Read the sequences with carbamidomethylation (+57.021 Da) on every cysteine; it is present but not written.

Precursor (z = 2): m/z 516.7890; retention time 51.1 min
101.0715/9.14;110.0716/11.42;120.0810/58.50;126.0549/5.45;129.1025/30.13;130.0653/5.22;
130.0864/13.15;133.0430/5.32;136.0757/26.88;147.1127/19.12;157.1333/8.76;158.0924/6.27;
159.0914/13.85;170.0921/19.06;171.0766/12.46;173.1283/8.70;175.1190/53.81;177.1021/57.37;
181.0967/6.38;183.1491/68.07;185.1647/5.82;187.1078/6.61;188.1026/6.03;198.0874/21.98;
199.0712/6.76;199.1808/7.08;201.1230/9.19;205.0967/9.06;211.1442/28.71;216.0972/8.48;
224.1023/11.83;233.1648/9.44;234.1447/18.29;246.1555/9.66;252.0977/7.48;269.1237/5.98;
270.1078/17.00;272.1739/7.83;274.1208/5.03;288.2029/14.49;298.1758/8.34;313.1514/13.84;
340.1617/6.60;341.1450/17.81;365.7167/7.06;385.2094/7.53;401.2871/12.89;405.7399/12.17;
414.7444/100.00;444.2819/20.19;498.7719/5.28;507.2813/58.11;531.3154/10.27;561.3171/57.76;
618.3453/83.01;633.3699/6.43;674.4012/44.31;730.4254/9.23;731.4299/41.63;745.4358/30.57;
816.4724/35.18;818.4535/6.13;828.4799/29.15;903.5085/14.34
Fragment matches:
  147.1127 y1 +K
  234.1447 y2 +S
  444.2819 y4 +PI
  531.3154 y5 +S
  618.3453 y6 +S
  731.4299 y7 +L
  828.4799 y8 +P
  414.7444 y8^2
  205.0967 b2 +GF
  129.1025 y1-H2O
  130.0864 y1-NH3
  405.7399 y8-H2O^2
  177.1021 a2
  298.1758 PLS internal
  385.2094 PLSS internal
  120.0810 imm(F)
Peptide: GFPLSSPISK (0.99)
Mass error: -1.6 ppm; Intensity explained: 40%; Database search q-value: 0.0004; Source protein: Midasin (Mdn1, A2ANY6); Protein positions: 3754-3763; Protein's organism: Mus musculus
Probable co-eluting peptide: QSAALCLLR (2+), giving y1 175.1190, b2 216.0972, y2 288.2029, y3 401.2871, y4 561.3171, y5 674.4012, y6 745.4358, y7 816.4724, y8 903.5085

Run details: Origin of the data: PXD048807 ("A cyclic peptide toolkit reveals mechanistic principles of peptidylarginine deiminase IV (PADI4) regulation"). Sample from Mus musculus. Recorded for this sample: strain: E14 mouse embryonic stem cells; material: cell lysate; genotype: stable expression of human PADI4; extract: cyclic peptide pull-down. Cleavage enzyme: trypsin. The instrument in this experiment was Q Exactive; ions were fragmented by HCD.